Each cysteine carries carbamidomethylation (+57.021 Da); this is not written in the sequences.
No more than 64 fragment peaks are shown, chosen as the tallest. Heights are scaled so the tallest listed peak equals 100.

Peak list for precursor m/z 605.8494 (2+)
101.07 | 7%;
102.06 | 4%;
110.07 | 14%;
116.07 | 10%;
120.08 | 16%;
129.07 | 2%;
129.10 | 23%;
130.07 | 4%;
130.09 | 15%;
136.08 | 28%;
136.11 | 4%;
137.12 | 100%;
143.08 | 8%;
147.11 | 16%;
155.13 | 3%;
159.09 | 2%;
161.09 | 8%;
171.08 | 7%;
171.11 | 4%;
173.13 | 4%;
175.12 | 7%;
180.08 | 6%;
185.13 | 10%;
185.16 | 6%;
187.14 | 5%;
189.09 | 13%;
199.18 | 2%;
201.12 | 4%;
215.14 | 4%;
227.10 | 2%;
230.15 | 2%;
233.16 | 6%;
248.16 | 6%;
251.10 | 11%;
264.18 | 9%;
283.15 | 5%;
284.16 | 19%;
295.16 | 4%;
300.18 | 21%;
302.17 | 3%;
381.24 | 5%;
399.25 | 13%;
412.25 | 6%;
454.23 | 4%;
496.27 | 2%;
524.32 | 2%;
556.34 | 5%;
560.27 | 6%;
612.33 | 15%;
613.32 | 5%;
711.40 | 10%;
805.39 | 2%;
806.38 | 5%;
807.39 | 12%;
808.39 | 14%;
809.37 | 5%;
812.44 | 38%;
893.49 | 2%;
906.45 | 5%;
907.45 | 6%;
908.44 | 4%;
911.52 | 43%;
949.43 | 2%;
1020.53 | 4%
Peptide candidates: {"YK[Label:13C(6)15N(2)]VTVAEVQR[Label:13C(6)15N(4)]": 0.99}
Modifications: a heavy SILAC label on K2 and a heavy SILAC label on R10
Molecular formula: C41[13C]12H89N9[15N]6O16
Monoisotopic mass: 1209.6836 Da
Error: +0.5 ppm
Backbone bonds with an ion: 7 of 9
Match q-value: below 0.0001
Order not fixed by the main ion series: A6-E7, V8-Q9
Interpreted peaks: y1 (185.13) | y3 (412.25) | y5 (612.33) | y6 (711.40) | y7 (812.44) | y8 (911.52) | y9^2 (524.32) | b2 (300.18) | b3 (399.25) | b2-NH3 (283.15) | b3-H2O (381.24) | immonium Q (101.07) | immonium E (102.06) | immonium Y (136.08)

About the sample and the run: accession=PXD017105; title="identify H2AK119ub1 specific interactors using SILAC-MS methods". The sample was prepared from Homo sapiens. SILAC-labelled 293T nuclear extract; pull-down with biotinylated H2A or H2AK119ub1 mononucleosomes on streptavidin beads; light and heavy eluates combined, in-gel digested; nano-LC-MS/MS on Easy nLC 1000 with Q Exactive. Conditions of this sample: strain: HEK293T; material: nuclear extract pull-down; extract: mononucleosome pull-down, in-gel digest; bait: H2AK119ub1 mononucleosome and unmodified H2A mononucleosome mixed. Cleavage enzyme: trypsin. Fragmentation by HCD; spectra measured on Q Exactive.